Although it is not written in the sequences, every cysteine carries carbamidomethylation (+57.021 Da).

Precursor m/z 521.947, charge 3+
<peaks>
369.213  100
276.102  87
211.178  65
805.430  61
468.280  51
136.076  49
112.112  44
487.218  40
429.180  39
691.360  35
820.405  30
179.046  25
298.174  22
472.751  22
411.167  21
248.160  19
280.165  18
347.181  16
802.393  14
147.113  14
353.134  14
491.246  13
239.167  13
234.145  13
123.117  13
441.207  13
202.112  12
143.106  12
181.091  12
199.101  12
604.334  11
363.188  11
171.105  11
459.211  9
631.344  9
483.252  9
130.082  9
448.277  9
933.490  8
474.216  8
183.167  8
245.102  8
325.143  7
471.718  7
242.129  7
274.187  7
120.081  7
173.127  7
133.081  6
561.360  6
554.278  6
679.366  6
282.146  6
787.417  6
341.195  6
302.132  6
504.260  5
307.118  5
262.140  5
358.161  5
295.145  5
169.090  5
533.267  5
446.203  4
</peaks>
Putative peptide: [+26.0157]-ATVAVYLESLQDTK
Estimated confidence: 90%
Other candidates: none
Modifications: an acetaldehyde adduct on the N-terminus; Protein match: Apolipoprotein B-100 (APOB, P04114); Protein positions: 2475-2488; Taxon: Homo sapiens
Ions assigned: 136.076 Y immonium, 147.113 y1, 248.160 y2, 280.165 b3-H2O, 298.174 b3, 363.188 y3, 369.213 b4, 468.280 b5, 474.216 y4-NH3, 491.246 y4, 604.334 y5, 631.344 b6, 691.360 y6, 802.393 y7-H2O, 820.405 y7, 933.490 y8

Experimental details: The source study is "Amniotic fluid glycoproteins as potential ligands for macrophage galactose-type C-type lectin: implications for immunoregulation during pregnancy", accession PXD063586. Sample organism: Homo sapiens. Conditions of this sample: material: amniotic fluid. The protease used was trypsin. Instrument: Orbitrap Exploris 480.